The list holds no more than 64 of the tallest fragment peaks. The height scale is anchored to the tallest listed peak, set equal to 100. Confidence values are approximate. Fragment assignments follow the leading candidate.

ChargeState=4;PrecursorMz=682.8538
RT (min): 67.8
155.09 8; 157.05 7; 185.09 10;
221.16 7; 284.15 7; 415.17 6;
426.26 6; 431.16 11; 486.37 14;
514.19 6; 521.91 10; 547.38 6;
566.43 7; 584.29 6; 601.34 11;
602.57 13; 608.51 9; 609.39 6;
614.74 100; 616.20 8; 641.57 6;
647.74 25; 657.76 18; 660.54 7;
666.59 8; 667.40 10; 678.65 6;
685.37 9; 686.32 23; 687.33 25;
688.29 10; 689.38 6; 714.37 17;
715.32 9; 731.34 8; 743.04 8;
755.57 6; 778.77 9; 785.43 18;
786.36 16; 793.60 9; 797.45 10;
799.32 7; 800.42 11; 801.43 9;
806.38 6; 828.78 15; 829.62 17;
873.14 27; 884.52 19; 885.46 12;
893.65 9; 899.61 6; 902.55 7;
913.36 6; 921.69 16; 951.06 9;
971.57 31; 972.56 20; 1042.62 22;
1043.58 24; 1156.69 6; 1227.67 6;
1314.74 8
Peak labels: 155.09 is y1 | 185.09 is y3++ | 426.26 is y4 | 1314.74 is y12 | 657.76 is y12++ | 714.37 is y13++ | 743.04 is y14++ | 793.60 is y15++ | 828.78 is y16++ | 902.55 is y17++ | 951.06 is y18++ | 778.77 is y22+++ | 731.34 is b6 | 899.61 is y9-H2O | 893.65 is y17-H2O++ | 221.16 is a2 | 800.42 is a7 | 678.65 is precursor-H2O++++
Best hit: FTFYDGPPFATGLPHYGHILAGTIK[Label:13C(6)15N(2)]
Confidence: secure, 99%
PTMs: a heavy SILAC label on K25
Elemental formula: C126[13C]6H186N28[15N]2O33
Backbone bonds with an ion: 12 of 24
Source protein: Isoleucine--tRNA ligase, cytoplasmic (IARS1, P41252)
Location: 41-65
Order not fixed by the main ion series: F1-F3, Y4-G6, P14-A21, T23-I24

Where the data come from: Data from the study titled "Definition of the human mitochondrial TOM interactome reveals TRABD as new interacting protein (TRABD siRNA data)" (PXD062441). The sample was taken from Homo sapiens. Sample details: strain: HEK293 Flp-In T-REx; material: whole cell lysate; medium: SILAC DMEM high glucose with 10% dialyzed FBS; time: 72 h after siRNA transfection; silac mix: TRABD siRNA versus non-targeting siRNA. Proteins were digested with trypsin. Mass spectrometer Orbitrap Ascend, fragmentation HCD. MS2 resolution: low (0.5 m/z tolerance).